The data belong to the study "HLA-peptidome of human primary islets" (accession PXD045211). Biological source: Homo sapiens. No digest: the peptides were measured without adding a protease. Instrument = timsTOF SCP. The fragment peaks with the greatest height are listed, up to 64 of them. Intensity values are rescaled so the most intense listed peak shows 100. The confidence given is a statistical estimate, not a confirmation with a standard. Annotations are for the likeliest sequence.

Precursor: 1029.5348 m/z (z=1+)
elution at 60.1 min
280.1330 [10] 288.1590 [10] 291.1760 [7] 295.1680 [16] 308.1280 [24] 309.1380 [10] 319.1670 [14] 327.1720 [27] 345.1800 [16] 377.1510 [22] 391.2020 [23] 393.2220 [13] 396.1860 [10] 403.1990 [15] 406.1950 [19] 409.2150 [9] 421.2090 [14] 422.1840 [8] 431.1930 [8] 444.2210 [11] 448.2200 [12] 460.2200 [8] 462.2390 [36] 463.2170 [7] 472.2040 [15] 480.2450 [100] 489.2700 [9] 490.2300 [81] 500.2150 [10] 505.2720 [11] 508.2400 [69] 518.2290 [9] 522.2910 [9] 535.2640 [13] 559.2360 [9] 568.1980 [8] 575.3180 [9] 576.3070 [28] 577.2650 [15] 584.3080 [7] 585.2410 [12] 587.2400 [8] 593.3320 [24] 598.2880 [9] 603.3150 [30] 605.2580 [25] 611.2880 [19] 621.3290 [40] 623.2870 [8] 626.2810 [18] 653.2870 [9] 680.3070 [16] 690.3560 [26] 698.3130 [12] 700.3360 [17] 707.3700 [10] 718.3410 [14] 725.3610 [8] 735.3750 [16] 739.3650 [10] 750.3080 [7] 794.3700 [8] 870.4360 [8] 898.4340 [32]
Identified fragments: 295.1680 = y2 | 409.2150 = y3 | 522.2910 = y4 | 288.1590 = b3 | 345.1800 = b4 | 508.2400 = b5 | 621.3290 = b6 | 735.3750 = b7 | 898.4340 = b8 | 391.2020 = y3-H2O | 505.2720 = y4-NH3 | 725.3610 = y6-NH3 | 327.1720 = b4-H2O | 490.2300 = b5-H2O | 603.3150 = b6-H2O | 718.3410 = b7-NH3 | 480.2450 = a5 | 593.3320 = a6 | 707.3700 = a7 | 870.4360 = a8 | 308.1280 = int SGY | 421.2090 = int LSGY | 448.2200 = int GYIN
Assignment: SLSGYINYL (very strong, 99%)
PTMs: none | Chemical formula: C48H72N10O15 | Calculated monoisotopic mass: 1028.5179 Da | Intensity explained: 53% | Bonds covered: 6 of 8 | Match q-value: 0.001 | Taxon: Homo sapiens | Measured neutral mass: 1028.528 Da | Residues whose order the peaks leave open: S1-S3